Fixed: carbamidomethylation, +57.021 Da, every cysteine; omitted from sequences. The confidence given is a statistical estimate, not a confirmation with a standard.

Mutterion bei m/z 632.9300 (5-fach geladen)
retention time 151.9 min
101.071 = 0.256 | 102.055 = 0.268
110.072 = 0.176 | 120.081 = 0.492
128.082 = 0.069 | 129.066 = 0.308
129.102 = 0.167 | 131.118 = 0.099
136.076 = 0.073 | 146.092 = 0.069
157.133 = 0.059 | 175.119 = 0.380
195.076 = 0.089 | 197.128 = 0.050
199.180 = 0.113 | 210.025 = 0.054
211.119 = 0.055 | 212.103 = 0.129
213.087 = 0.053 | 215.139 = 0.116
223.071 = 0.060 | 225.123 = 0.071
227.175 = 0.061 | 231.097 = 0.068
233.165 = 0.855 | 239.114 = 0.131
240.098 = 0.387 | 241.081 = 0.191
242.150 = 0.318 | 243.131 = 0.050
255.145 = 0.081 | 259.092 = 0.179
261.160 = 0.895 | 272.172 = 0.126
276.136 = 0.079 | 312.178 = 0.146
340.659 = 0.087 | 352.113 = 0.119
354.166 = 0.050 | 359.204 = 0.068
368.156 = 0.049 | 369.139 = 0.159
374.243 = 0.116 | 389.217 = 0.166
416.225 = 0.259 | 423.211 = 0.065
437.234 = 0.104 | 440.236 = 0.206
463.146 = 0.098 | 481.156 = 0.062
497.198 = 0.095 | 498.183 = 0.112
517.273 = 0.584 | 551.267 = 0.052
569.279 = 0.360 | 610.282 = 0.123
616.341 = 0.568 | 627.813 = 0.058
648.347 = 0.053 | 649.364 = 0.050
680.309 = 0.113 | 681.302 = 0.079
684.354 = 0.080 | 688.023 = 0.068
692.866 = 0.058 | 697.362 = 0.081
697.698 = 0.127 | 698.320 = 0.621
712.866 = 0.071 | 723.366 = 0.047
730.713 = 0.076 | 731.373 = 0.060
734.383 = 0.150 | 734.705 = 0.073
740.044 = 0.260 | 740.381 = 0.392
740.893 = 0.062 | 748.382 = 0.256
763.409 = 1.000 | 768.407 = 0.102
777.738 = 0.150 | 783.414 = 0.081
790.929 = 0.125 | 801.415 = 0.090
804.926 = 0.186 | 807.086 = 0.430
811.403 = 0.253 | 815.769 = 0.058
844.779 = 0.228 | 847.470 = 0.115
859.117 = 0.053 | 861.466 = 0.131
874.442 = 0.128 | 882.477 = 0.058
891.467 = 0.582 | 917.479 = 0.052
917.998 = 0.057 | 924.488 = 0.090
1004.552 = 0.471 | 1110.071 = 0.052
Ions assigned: 101.071 [a(1)]; 102.055 [Imm-E]; 110.072 [Imm-H]; 175.119 [y(1)]; 239.114 [b(2)-18]; 240.098 [b(2)-17]; 276.136 [y(4)-18^2+]; 312.178 [y(2)]; 340.659 [y(5)-18^2+]; 368.156 [b(3)-18]; 369.139 [b(3)-17]; 389.217 [y(9)^3+]; 423.211 [y(3)-17]; 440.236 [y(3)]; 497.198 [b(4)-18]; 498.183 [b(4)-17]; 551.267 [y(4)-18]; 569.279 [y(4)]; 610.282 [b(5)-18]; 680.309 [y(5)-18]; 681.302 [y(5)-17]; 698.320 [y(5)]; 723.366 [b(6)-18]; 783.414 [y(18)^3+]; 807.086 [y(19)^3+]; 811.403 [y(6)]; 844.779 [y(20)^3+]; 882.477 [y(21)^3+]; 924.488 [y(7)]
Best hit: QQEELLAEENQRLREQLQLLEEQHR via the M+1 peak
Estimated confidence: 0.90
PTMs: none
Share of listed intensity explained: 30%
Species: Homo sapiens
Observed mass: 3159.614 Da (M+1 peak)

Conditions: Sample source (organism): Homo sapiens. Nuclear protein extraction from stimulated PBMCs, tryptic digestion, LC-MS/MS on a Q Exactive high-resolution mass spectrometer. Experimental condition: material: peripheral blood mononuclear cells; treatment: inflammatory stimulation; extract: nuclear proteins; method: Q Exactive LC-MS/MS. For digestion, trypsin was used. Tandem mass spectra were obtained by HCD.